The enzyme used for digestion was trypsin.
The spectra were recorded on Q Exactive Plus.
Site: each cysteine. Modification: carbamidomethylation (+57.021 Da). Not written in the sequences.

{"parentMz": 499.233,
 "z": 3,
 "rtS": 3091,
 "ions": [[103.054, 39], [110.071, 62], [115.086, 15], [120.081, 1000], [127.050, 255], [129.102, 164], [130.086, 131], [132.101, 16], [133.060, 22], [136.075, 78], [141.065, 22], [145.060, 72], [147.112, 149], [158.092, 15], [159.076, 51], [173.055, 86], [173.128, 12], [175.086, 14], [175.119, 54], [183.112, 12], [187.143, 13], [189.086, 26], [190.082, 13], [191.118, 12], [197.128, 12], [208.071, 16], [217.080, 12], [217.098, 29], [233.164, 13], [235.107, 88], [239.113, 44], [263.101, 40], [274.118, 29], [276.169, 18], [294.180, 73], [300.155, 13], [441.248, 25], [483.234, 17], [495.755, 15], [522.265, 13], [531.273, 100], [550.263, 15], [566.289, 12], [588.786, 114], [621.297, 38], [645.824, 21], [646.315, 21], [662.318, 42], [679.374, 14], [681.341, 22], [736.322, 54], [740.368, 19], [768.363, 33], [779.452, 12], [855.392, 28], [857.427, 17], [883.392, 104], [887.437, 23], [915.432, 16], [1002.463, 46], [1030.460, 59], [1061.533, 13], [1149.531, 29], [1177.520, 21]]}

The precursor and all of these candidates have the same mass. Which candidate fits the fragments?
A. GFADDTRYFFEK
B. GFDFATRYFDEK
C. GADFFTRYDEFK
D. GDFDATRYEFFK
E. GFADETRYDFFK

Candidate D: GDFDATRYEFFK. Ion types: b and y; matched: 2 for A, 3 for B, 3 for C, 9 for D and 3 for E.

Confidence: near certain
Annotation:
120.08 → immonium F
129.10 → y(1)-H2O
130.09 → y(1)-NH3
136.08 → immonium Y
145.06 → a(2)
147.11 → y(1)
173.06 → b(2)
235.11 → internal DF-CO
263.10 → internal DF
276.17 → y(2)-H2O
294.18 → y(2)
441.25 → y(3)
495.76 → y(7)++
522.27 → y(8)-H2O++
531.27 → y(8)++
550.26 → internal TRYE
588.79 → y(9)++
662.32 → y(10)++
1061.53 → y(8)